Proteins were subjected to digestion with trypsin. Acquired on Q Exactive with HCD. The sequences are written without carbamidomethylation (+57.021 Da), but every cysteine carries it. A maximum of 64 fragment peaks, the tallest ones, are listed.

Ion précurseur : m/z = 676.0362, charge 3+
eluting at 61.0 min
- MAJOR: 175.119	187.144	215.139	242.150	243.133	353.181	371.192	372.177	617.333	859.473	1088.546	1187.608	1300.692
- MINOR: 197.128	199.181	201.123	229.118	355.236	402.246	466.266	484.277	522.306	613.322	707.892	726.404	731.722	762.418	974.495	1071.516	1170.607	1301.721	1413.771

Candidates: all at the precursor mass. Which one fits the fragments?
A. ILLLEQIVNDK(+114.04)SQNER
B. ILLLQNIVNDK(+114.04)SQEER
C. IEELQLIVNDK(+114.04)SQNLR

C. Matching the b and y ions to the spectrum gives 1 for A, 1 for B and 13 for C.

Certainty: confident
Interpreted peaks: y1 = 175.119, y3 = 402.246, y5 = 617.333, y6 = 859.473, y7 = 974.495, y8 = 1088.546, y9 = 1187.608, y10 = 1300.692, y11 = 1413.771, b2 = 243.133, b3 = 372.177, b5 = 613.322, b6 = 726.404, y8-NH3 = 1071.516, y9-NH3 = 1170.607, y12-H2O++ = 762.418, a2 = 215.139, int. LQ = 242.150, int. ELQ-H2O = 353.181, int. LQL = 355.236, int. ELQ = 371.192, int. ELQL = 484.277